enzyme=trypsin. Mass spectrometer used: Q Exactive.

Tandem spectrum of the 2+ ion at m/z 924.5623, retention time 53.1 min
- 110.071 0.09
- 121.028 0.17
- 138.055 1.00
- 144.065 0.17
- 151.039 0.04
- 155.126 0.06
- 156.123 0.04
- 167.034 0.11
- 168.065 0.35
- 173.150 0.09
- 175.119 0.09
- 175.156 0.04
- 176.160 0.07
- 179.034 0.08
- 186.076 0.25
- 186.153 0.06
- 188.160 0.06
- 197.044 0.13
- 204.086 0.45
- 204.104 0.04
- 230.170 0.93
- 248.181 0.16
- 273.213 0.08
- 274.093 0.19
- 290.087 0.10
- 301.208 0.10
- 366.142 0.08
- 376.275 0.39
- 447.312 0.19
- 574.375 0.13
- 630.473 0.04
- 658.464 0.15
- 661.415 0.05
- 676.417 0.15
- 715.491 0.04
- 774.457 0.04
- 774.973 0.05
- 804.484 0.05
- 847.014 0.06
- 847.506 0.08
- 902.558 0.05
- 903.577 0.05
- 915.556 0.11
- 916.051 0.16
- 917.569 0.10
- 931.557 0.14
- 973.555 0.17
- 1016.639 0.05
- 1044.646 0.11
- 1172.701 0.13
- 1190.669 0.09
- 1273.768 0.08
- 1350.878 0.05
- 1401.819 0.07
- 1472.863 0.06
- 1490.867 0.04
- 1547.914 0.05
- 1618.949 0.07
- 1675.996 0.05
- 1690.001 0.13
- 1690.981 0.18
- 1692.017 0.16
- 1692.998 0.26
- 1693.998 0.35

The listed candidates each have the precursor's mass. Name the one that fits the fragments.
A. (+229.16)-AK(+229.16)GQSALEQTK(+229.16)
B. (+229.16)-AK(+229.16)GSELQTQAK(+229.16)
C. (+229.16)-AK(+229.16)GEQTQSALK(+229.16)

Candidate B. Matched b and y ions by option: 9 for A, 17 for B and 8 for C.

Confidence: 0.99
Annotated peaks: 230.170 = tag ion; 376.275 = y1; 447.312 = y2; 916.051 = p-NH3++; 676.417 = y4; 658.464 = b2; 931.557 = b5; 1172.701 = b7; 1044.646 = b6; 915.556 = p-H2O++; 301.208 = b1; 917.569 = y6; 1190.669 = y9; 1273.768 = b8; 273.213 = a1; 1401.819 = b9; 1472.863 = b10; 1547.914 = y10; 804.484 = y5; 774.457 = y10++; 630.473 = a2; 715.491 = b3